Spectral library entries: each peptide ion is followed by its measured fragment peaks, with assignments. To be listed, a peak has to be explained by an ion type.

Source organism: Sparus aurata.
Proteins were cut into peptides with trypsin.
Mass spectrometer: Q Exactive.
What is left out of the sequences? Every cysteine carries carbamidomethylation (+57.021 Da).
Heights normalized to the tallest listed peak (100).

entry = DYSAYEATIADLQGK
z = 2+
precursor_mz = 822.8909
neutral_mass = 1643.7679
#  MZ  Relative  Annotation
1  129.102  20  y1-H2O
2  130.086  8  y1-NH3
3  131.081  4  SA-CO internal
4  136.075  65  immonium Y
5  147.112  13  y1
6  159.076  6  SA internal
7  185.127  3  IA internal
8  187.143  8  TI-CO internal
9  197.127  3  TI-H2O internal
10  201.122  9  DL-CO internal
11  204.133  27  y2
12  207.111  10  AY-CO internal
13  215.138  8  TI internal
14  229.117  5  DL internal
15  235.106  8  AY internal
16  242.148  7  LQ internal
17  251.101  100  a2
18  261.085  3  b2-H2O
19  265.116  7  YE-CO internal
20  279.096  50  b2
21  293.111  14  YE internal
22  300.154  8  IAD internal
23  304.127  9  YSA-H2O internal
24  314.181  12  y3-H2O
25  315.164  15  y3-NH3
26  322.138  11  YSA internal
27  332.191  26  y3
28  348.117  74  b3-H2O
29  357.175  6  DLQ internal
30  364.147  12  AYE internal
31  366.127  23  b3
32  401.201  5  TIAD internal
33  419.154  48  b4-H2O
34  428.212  4  ADLQ internal
35  437.164  15  b4
36  445.274  28  y4
37  451.179  4  SAYE internal
38  560.301  28  y5
39  572.233  4  a5
40  600.226  8  b5
41  631.338  48  y6
42  729.267  5  b6
43  744.420  28  y7
44  845.467  41  y8
45  883.345  3  b8-H2O
46  898.496  4  y9-H2O
47  916.504  49  y9
48  1027.538  10  y10-H2O
49  1045.546  41  y10
50  1208.609  34  y11
51  1279.647  12  y12
52  1366.680  9  y13
//
Conf.: 99%

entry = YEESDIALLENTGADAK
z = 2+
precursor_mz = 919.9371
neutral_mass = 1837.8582
#  MZ  Relative  Annotation
1  129.065  11  GA internal
2  129.101  45  y1-H2O
3  130.085  24  y1-NH3
4  136.075  83  immonium Y
5  147.111  27  y1
6  159.075  11  TG internal
7  185.127  11  IA internal
8  200.138  11  y2-H2O
9  201.122  23  y2-NH3
10  216.096  10  NT internal
11  218.148  35  y2
12  229.116  12  DI internal
13  244.091  10  EN internal
14  258.107  9  ADA internal
15  259.091  14  EE internal
16  265.116  75  a2
17  293.111  79  b2
18  300.153  10  DIA internal
19  316.149  15  y3-NH3
20  332.107  17  ESD internal
21  333.175  21  y3
22  387.183  9  y4-NH3
23  404.211  11  y4
24  422.154  30  b3
25  461.233  23  y5
26  509.188  9  b4
27  562.280  15  y6
28  606.200  22  b5-H2O
29  624.212  21  b5
30  676.322  49  y7
31  709.302  11  a6
32  737.294  13  b6
33  805.362  54  y8
34  808.327  18  b7
35  1031.527  85  y10
36  1102.566  100  y11
37  1215.656  18  y12
38  1330.673  18  y13
39  1417.706  24  y14
40  1546.756  13  y15
//
Conf.: 99%

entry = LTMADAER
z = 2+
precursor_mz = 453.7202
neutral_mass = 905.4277
#  MZ  Relative  Annotation
1  74.060  10  immonium T
2  84.045  6  immonium E-H2O
3  86.097  100  immonium L/I
4  88.039  2  immonium D
5  102.055  6  immonium E
6  104.053  4  immonium M
7  112.087  2  immonium R-NH3
8  158.092  2  y1-NH3
9  175.118  14  y1
10  187.143  9  a2
11  197.128  4  b2-H2O
12  215.138  5  b2
13  287.134  2  y2-NH3
14  304.160  3  y2
15  375.197  2  y3
16  561.260  3  y5
17  692.299  4  y6
18  793.348  1  y7
//
Conf.: 99%

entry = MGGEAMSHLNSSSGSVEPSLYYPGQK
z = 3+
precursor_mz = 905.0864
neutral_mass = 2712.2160
#  MZ  Relative  Annotation
1  189.068  5  b2
2  201.122  9  SL internal
3  229.117  6  VE internal
4  244.092  5  GGE internal
5  246.089  5  b3
6  258.144  4  y2-NH3
7  280.164  7  PSL-H2O internal
8  283.139  11  PGQ internal
9  298.173  6  PSL internal
10  315.128  4  GGEA internal
11  332.192  6  y3
12  373.170  5  GSVE internal
13  375.131  5  b4
14  411.234  4  y4-H2O
15  412.217  5  y4-NH3
16  429.244  100  y4
17  461.237  6  PSLY internal
18  526.772  18  y9 2+
19  592.306  29  y5
20  624.301  5  PSLYY internal
21  664.769  4  b14-H2O 2+
22  708.283  12  b15-H2O 2+
23  708.784  14  b15-H2O 2+ iso1
24  717.289  5  b15 2+
25  755.370  21  y6
26  801.296  7  b8
27  868.454  11  y7
28  914.380  10  b9
29  955.484  16  y8
30  1028.422  11  b10
31  1052.536  82  y9
32  1115.458  5  b11
33  1163.573  7  y10-H2O
34  1181.579  19  y10
35  1202.489  4  b12
36  1271.509  4  b13-H2O
37  1346.530  4  b14
38  1415.558  12  b15-H2O
39  1433.571  8  b15
40  1532.642  6  b16
41  1661.679  14  b17
//
Conf.: 90%